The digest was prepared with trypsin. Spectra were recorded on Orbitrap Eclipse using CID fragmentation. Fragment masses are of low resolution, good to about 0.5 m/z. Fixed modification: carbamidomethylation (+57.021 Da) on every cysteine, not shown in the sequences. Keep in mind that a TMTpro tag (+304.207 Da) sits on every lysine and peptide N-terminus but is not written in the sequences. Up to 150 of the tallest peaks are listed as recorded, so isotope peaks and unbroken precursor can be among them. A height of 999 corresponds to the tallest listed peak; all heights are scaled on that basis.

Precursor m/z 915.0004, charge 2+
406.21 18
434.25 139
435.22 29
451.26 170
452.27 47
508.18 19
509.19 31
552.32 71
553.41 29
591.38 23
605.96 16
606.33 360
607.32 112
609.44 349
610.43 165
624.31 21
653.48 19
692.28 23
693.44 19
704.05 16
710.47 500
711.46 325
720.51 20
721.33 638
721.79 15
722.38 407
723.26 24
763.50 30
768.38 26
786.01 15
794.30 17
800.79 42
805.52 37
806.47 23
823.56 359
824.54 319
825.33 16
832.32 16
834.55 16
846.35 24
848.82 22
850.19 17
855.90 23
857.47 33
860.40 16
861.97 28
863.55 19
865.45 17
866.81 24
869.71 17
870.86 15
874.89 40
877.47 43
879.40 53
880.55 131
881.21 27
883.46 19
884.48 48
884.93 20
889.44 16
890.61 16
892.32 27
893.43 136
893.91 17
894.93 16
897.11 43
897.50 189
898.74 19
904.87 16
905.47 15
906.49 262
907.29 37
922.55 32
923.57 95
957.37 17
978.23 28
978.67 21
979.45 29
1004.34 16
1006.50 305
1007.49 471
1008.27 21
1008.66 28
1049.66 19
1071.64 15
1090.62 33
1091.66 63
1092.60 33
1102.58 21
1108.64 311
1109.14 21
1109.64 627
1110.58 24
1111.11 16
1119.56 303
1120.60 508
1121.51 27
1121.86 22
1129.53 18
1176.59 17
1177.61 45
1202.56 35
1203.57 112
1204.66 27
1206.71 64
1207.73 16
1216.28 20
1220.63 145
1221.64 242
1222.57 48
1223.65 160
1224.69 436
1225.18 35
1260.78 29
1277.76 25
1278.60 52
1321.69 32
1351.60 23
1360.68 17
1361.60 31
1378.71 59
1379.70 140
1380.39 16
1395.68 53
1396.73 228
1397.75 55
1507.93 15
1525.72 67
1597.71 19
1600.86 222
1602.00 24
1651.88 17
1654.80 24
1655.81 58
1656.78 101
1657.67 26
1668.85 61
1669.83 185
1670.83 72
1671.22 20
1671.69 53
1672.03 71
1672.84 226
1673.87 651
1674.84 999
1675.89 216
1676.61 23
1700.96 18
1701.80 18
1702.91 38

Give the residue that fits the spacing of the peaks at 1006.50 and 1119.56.
The gap equals 113.06 and corresponds to leucine or isoleucine (L/I), which has a residue mass of 113.08.

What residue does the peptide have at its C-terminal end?
Lysine, i.e. K.

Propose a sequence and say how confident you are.
EGDDWVITGTK (99%)

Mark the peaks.
b4 at 721.33 | y4 at 710.47 | b3 at 606.33 | y5 at 823.56 | y3 at 609.44 | y7 at 1108.64 | b6 at 1006.50 | b7 at 1119.56 | y1 at 451.26 | y3 isotope at 610.43 | y8 at 1223.65 | b8 at 1220.63 | b1 at 434.25 | b3 isotope at 607.32 | b8-NH3 at 1203.57 | y2 at 552.32 | y8-NH3 at 1206.71 | a5 at 879.40 | y10 at 1395.68 | y1 isotope at 452.27 | y5-H2O at 805.52 | b8-H2O at 1202.56 | y7-H2O at 1090.62 | y6 at 922.55 | y9-NH3 at 1321.69 | y2 isotope at 553.41 | b1 isotope at 435.22 | b8-NH3 isotope at 1204.66 | b9 at 1277.76 | y3-H2O at 591.38 | y8-NH3 isotope at 1207.73

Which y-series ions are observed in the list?
y1, y2, y3, y4, y5, y6, y7, y8 and y10.

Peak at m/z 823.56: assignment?
The m/z 823.56 peak is y5, meaning the last 5 residues (ITGTK), charge 1+.

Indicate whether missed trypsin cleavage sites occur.
It has none.